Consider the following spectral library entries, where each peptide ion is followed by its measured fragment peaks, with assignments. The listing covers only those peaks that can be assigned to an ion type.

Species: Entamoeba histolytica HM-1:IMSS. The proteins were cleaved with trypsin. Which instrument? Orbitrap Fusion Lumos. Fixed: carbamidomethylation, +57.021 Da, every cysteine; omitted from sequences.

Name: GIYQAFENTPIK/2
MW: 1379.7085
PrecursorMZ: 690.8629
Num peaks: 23
143.118 55 a2+
147.113 35 y1+
171.113 18 b2+
183.149 12 internal PI-CO
211.144 9 internal PI
216.098 7 internal NT
277.118 6 internal FE
292.129 51 internal YQ
334.176 12 b3+
357.250 51 y3+
363.166 9 internal YQA
458.298 12 y4+
515.272 11 y9-H2O++
572.339 14 y5+
683.374 7 y6-H2O+
701.384 24 y6+
848.451 56 y7+
901.477 7 y8-H2O+
902.469 5 y8-NH3+
919.489 100 y8+
1030.519 28 y9-NH3+
1047.548 25 y9+
1210.612 16 y10+
Match probability: 98%

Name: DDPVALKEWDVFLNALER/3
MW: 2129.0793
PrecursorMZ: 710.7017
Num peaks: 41
158.093 4 y1-NH3+
159.092 14 Imm-W
169.134 37 internal PV-CO
175.119 21 y1+
197.128 21 internal PV
200.139 7 internal LN-CO
203.067 11 a2+
228.136 5 internal LN
231.061 9 b2+
233.165 16 internal FL-CO
242.186 7 internal LK
243.134 4 internal LE
247.144 5 internal VF
261.160 9 internal FL
268.166 12 internal PVA
299.171 6 internal LNA
304.161 8 y2+
312.154 5 internal DPV
328.115 17 b3+
381.249 5 internal PVAL
417.247 18 y3+
427.182 11 b4+
488.282 18 y4+
498.221 16 b5+
559.251 6 internal KEWD
585.298 12 y5-NH3+
602.325 100 y5+
698.386 8 y6-NH3+
715.410 78 y6+
845.446 6 y7-NH3+
852.458 7 y14++
862.478 71 y7+
868.442 8 b8+
901.997 6 y15++
961.550 18 y8+
1076.573 19 y9+
1169.541 22 b10+
1262.644 17 y10+
1268.609 6 b11+
1391.691 19 y11+
1519.786 4 y12+
Match probability: 99%

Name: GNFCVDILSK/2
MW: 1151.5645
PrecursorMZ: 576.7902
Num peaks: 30
120.081 100 Imm-F
129.102 23 y1-H2O+
130.086 8 y1-NH3+
133.043 7 Imm-C(cam)
144.077 4 a2+
147.113 20 y1+
155.045 16 b2-NH3+
172.072 43 b2+
173.129 5 internal LS-CO
201.124 8 internal LS
216.134 5 y2-H2O+
229.118 6 internal DI
232.112 4 internal CV-CO
234.145 33 y2+
260.106 3 internal CV
302.114 10 b3-NH3+
308.106 9 internal FC
319.140 26 b3+
328.187 9 internal VDI
342.202 3 internal DIL
347.229 22 y3+
375.134 15 internal CVD
417.723 3 y7++
460.313 15 y4+
488.218 8 internal CVDI
491.259 4 y8++
522.201 6 internal FCVD
674.408 48 y6+
834.438 43 y7+
981.507 13 y8+
Match probability: 99%

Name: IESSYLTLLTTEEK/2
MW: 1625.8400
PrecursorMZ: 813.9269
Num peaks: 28
215.139 100 a2+
217.082 5 internal ES
243.134 80 b2+
251.102 5 internal SY
258.145 8 y2-H2O+
276.155 11 y2+
312.155 9 b3-H2O+
320.124 16 internal SSY-H2O
330.165 14 b3+
338.135 9 internal SSY
387.188 8 y3-H2O+
399.187 10 b4-H2O+
405.199 8 y3+
451.219 6 internal SSYL
506.246 24 y4+
562.252 8 b5-H2O+
607.294 42 y5+
720.377 42 y6+
776.384 6 b7-H2O+
833.461 32 y7+
934.508 80 y8+
1029.585 6 y9-H2O+
1047.593 61 y9+
1210.656 29 y10+
1297.690 20 y11+
1366.710 9 y12-H2O+
1384.720 72 y12+
1513.764 15 y13+
Match probability: 99%